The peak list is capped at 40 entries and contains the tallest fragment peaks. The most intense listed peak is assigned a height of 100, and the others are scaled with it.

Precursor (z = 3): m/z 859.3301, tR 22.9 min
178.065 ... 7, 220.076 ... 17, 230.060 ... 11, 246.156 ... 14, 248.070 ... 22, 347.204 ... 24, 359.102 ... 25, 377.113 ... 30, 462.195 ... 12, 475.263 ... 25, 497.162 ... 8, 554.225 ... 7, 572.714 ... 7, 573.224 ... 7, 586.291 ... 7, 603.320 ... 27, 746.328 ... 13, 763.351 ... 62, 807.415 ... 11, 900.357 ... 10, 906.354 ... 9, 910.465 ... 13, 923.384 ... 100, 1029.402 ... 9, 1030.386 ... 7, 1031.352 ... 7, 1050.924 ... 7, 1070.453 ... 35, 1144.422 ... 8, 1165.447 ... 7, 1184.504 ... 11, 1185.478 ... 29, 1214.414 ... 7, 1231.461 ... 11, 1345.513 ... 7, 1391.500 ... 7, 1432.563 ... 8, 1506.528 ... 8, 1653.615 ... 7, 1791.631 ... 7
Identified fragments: {"220.08": "a2", "230.06": "b2-H2O", "246.16": "y2", "248.07": "b2", "347.20": "y3", "359.10": "b3-H2O", "377.11": "b3", "462.20": "y7++", "475.26": "y4", "497.16": "HDED internal", "572.71": "b10++", "586.29": "y5-NH3", "603.32": "y5", "746.33": "y6-NH3", "763.35": "y6", "900.36": "b8", "906.35": "y7-NH3", "923.38": "y7", "1029.40": "b9", "1070.45": "y8", "1144.42": "b10", "1185.48": "y9", "1231.46": "b11", "1345.51": "y10", "1391.50": "b12", "1506.53": "b13", "1791.63": "y14"}
Peptide: C(cam)SEVATHDEDSC(cam)N(deam)FC(cam)C(cam)QQTAR
Posterior probability: 85%
Modified residues: carbamidomethylation on C1, carbamidomethylation on C12, deamidation on N13, carbamidomethylation on C15 and carbamidomethylation on C16 | Elemental formula: C98H150N32O42S4 | Calculated mass: 2574.9468 Da | Precursor error: +8.4 ppm | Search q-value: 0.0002

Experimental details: Cleavage enzyme: trypsin. Ion dissociation was performed by HCD.